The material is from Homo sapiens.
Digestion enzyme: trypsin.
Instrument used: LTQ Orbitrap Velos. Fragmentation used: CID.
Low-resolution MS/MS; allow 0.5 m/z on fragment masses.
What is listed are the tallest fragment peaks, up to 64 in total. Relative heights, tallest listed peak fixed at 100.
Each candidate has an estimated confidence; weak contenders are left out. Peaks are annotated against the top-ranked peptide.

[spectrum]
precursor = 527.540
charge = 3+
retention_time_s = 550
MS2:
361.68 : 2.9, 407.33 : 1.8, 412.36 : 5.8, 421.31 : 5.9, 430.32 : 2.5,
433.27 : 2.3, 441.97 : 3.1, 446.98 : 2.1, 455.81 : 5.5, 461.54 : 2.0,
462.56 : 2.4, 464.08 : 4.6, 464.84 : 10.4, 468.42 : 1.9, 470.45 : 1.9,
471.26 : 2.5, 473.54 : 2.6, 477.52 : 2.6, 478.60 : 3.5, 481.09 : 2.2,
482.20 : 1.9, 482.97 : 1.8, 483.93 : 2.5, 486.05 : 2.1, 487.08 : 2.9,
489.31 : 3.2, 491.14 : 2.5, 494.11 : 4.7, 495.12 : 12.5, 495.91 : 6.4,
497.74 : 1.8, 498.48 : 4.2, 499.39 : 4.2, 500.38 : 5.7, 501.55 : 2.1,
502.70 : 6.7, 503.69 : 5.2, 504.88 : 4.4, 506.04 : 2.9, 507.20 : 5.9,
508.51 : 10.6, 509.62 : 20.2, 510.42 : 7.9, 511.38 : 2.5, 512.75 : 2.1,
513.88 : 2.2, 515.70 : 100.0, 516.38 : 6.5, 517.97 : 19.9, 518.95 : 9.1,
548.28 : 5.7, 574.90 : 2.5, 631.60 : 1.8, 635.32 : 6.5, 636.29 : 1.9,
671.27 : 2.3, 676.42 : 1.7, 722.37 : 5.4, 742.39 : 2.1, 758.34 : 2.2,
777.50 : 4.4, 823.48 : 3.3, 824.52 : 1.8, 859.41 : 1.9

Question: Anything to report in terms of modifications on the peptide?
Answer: No, none.

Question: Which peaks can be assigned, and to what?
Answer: 433.27 [y4], 548.28 [y5], 635.32 [y6], 722.37 [y7], 823.48 [y8], 671.27 [b6], 758.34 [b7], 464.84 [b9-H2O^2], 508.51 [b10-H2O^2], 636.29 [y6 isotope], 824.52 [y8 isotope]

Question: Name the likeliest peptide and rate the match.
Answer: DHSDSESTSSDNSGR - confident, 99%

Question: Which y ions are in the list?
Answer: y4, y5, y6, y7 and y8.

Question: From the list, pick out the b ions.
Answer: b6 and b7.

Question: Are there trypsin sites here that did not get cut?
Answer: Missed sites: 0.

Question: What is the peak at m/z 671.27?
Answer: The ion at m/z 671.27 is b6, corresponding to the first 6 residues (DHSDSE), charge 1+.